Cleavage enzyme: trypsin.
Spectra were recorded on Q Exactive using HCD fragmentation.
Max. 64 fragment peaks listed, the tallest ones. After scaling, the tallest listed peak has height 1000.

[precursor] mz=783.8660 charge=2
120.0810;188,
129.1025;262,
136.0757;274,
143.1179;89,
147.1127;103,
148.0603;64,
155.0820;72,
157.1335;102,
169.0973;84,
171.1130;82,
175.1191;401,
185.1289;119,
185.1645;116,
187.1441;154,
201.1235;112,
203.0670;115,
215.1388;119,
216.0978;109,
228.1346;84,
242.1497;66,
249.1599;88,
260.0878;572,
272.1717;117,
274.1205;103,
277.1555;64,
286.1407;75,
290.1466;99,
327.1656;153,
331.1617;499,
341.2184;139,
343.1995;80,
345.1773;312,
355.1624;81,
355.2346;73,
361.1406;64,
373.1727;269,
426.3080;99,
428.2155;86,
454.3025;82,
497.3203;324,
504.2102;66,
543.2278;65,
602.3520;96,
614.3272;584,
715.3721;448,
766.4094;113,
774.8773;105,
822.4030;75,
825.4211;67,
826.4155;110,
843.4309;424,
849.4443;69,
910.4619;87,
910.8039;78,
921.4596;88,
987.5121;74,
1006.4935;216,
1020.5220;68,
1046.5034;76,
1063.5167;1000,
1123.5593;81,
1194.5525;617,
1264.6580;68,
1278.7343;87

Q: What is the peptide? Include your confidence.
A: SDGLMGYQTPNIDR
Confidence in the match: 99%

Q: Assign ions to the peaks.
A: y1+ +R = 175.1191 | y2+ +D = 290.1466 | y5+ +PNI = 614.3272 | y6+ +T = 715.3721 | y7+ +Q = 843.4309 | y8+ +Y = 1006.4935 | y9+ +G = 1063.5167 | y10+ +M = 1194.5525 | b2+ +SD = 203.0670 | b3+ +G = 260.0878 | b4+ +L = 373.1727 | b5+ +M = 504.2102 | y7-H2O+ = 825.4211 | y7-NH3+ = 826.4155 | y9-NH3+ = 1046.5034 | b4-H2O+ = 355.1624 | b6-H2O+ = 543.2278 | a4+ = 345.1773 | internal GL-CO = 143.1179 | internal GL = 171.1130 | internal NI = 228.1346 | internal DGL = 286.1407 | internal QTP = 327.1656 | imm(Y) = 136.0757

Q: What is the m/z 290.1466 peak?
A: That peak, m/z 290.1466, is y2+: the last 2 residues (DR), charge 1+.

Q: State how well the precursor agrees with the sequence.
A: Against the calculated m/z of 783.8645, the error is +1.9 ppm.

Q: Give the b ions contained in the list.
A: b2, b3, b4 and b5.